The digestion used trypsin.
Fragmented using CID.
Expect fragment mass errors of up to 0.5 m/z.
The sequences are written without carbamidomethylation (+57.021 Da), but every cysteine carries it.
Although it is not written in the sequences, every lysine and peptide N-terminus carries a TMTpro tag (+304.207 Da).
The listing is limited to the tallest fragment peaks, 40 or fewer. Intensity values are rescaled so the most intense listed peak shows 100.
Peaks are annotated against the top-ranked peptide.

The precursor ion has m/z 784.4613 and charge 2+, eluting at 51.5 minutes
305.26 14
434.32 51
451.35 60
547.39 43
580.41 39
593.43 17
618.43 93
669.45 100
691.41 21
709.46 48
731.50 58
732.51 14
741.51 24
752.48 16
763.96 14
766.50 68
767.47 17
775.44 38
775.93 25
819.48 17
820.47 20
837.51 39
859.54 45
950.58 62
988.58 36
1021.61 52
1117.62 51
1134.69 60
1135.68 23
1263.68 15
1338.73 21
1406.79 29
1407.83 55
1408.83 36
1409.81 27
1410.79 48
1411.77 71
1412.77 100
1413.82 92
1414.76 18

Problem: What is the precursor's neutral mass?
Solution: Using (m/z − 1.00728) × 2, the mass is 1566.908 Da.

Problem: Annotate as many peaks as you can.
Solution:
m/z 434.32: b1
m/z 451.35: y1
m/z 547.39: b2
m/z 580.41: y2
m/z 618.43: b3
m/z 691.41: y3-18
m/z 709.46: y3
m/z 731.50: b4
m/z 732.51: b4 13C
m/z 775.44: prec-18(2+)
m/z 819.48: y4-18
m/z 820.47: y4-17
m/z 837.51: y4
m/z 859.54: b5
m/z 950.58: y5
m/z 988.58: b6
m/z 1021.61: y6
m/z 1117.62: b7
m/z 1134.69: y7
m/z 1135.68: y7 13C

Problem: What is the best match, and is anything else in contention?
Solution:
1. ELALQEEK 99%

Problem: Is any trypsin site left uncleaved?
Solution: None present.

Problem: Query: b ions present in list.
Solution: b1, b2, b3, b4, b5, b6 and b7.

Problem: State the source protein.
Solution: AP-1 complex-associated regulatory protein (AP1AR, Q63HQ0), residues 94 to 101.

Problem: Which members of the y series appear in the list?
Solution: y1, y2, y3, y4, y5, y6 and y7.